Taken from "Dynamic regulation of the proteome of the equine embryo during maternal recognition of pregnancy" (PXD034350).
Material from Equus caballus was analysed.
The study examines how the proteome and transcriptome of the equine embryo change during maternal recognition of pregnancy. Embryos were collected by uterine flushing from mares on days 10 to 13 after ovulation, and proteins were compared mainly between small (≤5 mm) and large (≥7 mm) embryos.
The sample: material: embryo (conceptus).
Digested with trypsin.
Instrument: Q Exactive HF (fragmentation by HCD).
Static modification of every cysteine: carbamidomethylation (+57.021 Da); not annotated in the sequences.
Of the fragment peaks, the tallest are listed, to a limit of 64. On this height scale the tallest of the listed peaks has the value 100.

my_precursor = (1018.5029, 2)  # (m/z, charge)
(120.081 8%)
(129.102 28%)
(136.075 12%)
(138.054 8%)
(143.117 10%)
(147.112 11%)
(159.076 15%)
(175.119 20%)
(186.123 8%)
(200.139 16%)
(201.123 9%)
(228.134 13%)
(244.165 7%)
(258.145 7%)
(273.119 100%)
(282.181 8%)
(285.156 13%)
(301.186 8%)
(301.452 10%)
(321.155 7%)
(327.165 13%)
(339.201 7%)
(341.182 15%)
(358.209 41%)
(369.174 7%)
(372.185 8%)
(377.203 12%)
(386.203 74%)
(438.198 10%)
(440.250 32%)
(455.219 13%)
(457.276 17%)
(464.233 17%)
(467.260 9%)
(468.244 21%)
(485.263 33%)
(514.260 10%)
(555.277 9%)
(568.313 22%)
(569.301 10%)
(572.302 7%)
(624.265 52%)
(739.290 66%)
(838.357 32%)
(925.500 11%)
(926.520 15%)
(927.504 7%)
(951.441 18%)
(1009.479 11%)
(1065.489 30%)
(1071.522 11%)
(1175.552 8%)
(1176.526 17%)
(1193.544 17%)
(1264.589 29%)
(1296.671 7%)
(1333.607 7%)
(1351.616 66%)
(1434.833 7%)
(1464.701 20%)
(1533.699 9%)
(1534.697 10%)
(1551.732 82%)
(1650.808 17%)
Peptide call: TGNLVSLSAQNLVDCSTEK (near certain)
Molecular formula: C83H142N24O33S
Theoretical neutral mass: 2034.9892 Da
Mass error: +1.0 ppm
Neutral mass: 2034.991 Da
Identified fragments: b3+ (273.119); y14+ (1551.732); b4+ (386.203); y12+ (1351.616); y6+ (739.290); y5+ (624.265); a4+ (358.209); y7+ (838.357); y9+ (1065.489); y11+ (1264.589); y1-H2O+ (129.102); b5-NH3+ (468.244); y13+ (1464.701); y8+ (951.441); y10+ (1193.544); y10-NH3+ (1176.526); y15+ (1650.808); y4+ (464.233); int. NL-CO (200.139); b2+ (159.076); int. GNL (285.156); int. NL (228.134); y3+ (377.203); y1+ (147.112); y14-NH3+ (1534.697); b5-H2O+ (467.260); int. SL (201.123); b6-NH3+ (555.277); y2-H2O+ (258.145); b4-NH3+ (369.174); y12-H2O+ (1333.607); b6+ (572.302)